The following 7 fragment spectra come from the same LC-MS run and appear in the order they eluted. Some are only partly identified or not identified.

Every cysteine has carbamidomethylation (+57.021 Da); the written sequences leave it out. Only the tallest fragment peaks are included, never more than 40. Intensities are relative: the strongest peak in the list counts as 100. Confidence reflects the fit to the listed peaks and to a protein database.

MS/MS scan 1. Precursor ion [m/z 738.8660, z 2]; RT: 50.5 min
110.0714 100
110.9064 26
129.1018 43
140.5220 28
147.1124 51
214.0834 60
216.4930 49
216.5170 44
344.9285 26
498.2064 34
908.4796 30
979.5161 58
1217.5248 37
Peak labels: {"immonium H": 110.0714, "y(1)-H2O": 129.1018, "y(1)": 147.1124, "b(2)": 214.0834, "b(4)": 498.2064, "y(7)": 908.4796, "y(8)": 979.5161, "b(10)": 1217.5248}
Ranking: {"[Acetyl]-GNFHAVYRDDLK": 0.35}

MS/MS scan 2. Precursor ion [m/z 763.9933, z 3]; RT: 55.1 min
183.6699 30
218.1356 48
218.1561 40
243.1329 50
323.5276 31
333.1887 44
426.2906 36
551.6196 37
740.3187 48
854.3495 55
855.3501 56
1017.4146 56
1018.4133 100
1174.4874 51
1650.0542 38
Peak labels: {"b(2)": 243.1329, "y(3)": 333.1887, "y(6)": 740.3187, "y(7)": 855.3501, "y(8)": 1018.4133, "y(10)": 1174.4874}
Ranking: {"LEEKEDNEEGVYDYEN[Deamidated]TGR": 0.90}

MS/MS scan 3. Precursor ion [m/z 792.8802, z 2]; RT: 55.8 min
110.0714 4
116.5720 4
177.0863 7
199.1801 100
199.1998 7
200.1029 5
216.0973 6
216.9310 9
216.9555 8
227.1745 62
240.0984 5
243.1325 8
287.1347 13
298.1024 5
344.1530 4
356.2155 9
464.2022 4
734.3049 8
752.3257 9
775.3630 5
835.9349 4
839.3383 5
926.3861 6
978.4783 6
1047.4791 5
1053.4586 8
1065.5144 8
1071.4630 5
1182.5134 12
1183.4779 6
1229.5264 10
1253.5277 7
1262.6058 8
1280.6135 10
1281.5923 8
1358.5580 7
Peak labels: {"immonium H": 110.0714, "y(2)": 177.0863, "a(2)": 199.1801, "int(QA)": 200.1029, "int(SQ)": 216.0973, "b(2)": 227.1745, "int(LE)": 243.1325, "y(3)-H2O": 287.1347, "int(SQQ)": 344.1530, "b(3)": 356.2155, "b(9)": 978.4783, "b(10)": 1065.5144, "y(12)": 1229.5264, "b(12)-H2O": 1262.6058, "b(12)": 1280.6135, "y(13)": 1358.5580}
Ranking: {"LLEGEDAHLSSQQAS": 0.85}

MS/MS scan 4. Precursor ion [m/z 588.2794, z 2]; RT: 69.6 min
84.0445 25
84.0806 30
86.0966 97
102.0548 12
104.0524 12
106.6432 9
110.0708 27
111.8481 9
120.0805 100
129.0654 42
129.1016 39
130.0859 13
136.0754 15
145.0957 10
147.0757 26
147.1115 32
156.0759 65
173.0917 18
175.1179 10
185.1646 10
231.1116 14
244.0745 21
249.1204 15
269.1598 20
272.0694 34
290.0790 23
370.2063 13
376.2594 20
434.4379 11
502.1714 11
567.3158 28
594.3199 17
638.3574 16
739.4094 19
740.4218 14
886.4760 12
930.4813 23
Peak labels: {"immonium E-H2O": 84.0445, "immonium L/I": 86.0966, "a(1)": 102.0548, "immonium H": 110.0708, "immonium F": 120.0805, "int(TA-CO)": 145.0957, "y(1)": 156.0759, "int(TA)": 173.0917, "int(FT-H2O)": 231.1116, "int(FT)": 249.1204, "y(2)": 269.1598, "b(2)-H2O": 272.0694, "b(2)": 290.0790, "y(7)++": 370.2063, "y(5)": 567.3158, "y(6)": 638.3574, "y(7)": 739.4094, "y(8)": 886.4760}
Ranking: {"ECFTAANLIH": 0.99}

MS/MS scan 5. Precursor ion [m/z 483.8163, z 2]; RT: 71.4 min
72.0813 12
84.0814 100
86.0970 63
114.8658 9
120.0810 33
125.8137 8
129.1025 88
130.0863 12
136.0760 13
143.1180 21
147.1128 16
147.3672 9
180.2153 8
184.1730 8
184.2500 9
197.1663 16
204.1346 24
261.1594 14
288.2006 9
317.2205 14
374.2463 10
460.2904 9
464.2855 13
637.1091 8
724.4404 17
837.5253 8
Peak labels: {"immonium K-NH3": 84.0814, "immonium L/I": 86.0970, "immonium F": 120.0810, "y(1)-H2O": 129.1025, "y(1)-NH3": 130.0863, "y(1)": 147.1128, "y(2)": 204.1346, "y(3)": 317.2205, "int(LFI)": 374.2463, "y(4)": 464.2855, "y(6)": 724.4404, "y(7)": 837.5253}
Ranking: {"KLFIFLGK at M+1": 0.99}

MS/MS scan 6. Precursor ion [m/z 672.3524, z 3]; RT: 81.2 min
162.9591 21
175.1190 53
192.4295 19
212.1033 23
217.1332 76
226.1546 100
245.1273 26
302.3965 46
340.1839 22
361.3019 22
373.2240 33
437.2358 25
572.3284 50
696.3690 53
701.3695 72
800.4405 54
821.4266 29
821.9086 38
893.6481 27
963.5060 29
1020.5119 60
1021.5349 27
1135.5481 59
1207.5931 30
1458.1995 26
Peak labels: {"y(1)": 175.1190, "a(2)": 217.1332, "int(PK)": 226.1546, "b(2)": 245.1273, "int(PEI)": 340.1839, "b(3)": 373.2240, "int(PPEI)": 437.2358, "y(4)": 572.3284, "b(6)": 696.3690, "y(5)": 701.3695, "y(6)": 800.4405, "y(14)++": 821.9086, "y(7)": 963.5060, "y(8)": 1020.5119, "y(9)": 1135.5481}
Ranking: {"FPKPPEIAN[Deamidated]GYVEHLFR": 0.90}

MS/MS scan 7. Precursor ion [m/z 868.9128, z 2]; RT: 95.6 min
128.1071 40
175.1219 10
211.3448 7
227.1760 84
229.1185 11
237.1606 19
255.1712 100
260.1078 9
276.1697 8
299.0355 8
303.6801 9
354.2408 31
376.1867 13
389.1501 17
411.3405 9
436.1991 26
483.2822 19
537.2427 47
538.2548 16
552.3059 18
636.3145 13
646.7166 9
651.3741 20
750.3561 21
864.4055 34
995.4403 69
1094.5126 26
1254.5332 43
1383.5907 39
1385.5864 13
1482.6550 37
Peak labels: {"a(1)": 128.1071, "y(1)": 175.1219, "a(2)": 227.1760, "int(VE)": 229.1185, "b(2)-H2O": 237.1606, "b(2)": 255.1712, "int(CV)": 260.1078, "y(2)": 276.1697, "b(3)": 354.2408, "int(VEC)": 389.1501, "y(3)": 436.1991, "b(4)": 483.2822, "y(4)": 537.2427, "y(5)": 636.3145, "y(6)": 750.3561, "y(7)": 864.4055, "y(8)": 995.4403, "y(9)": 1094.5126, "y(10)": 1254.5332, "y(11)": 1383.5907, "y(12)": 1482.6550}
Ranking: {"[Acetyl]-LVVECVMNNVTCTR": 0.85}

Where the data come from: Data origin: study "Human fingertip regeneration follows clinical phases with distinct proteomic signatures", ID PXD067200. The sample analysed here came from Homo sapiens. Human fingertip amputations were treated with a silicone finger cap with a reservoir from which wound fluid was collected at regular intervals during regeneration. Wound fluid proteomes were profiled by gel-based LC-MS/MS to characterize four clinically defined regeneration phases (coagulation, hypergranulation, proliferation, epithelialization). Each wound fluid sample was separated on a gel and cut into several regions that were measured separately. Sample details: material: wound fluid; clinical group: fingertip amputation wound; treatment: silicone finger cap. For digestion, trypsin was used. Spectra were acquired on Q Exactive HF.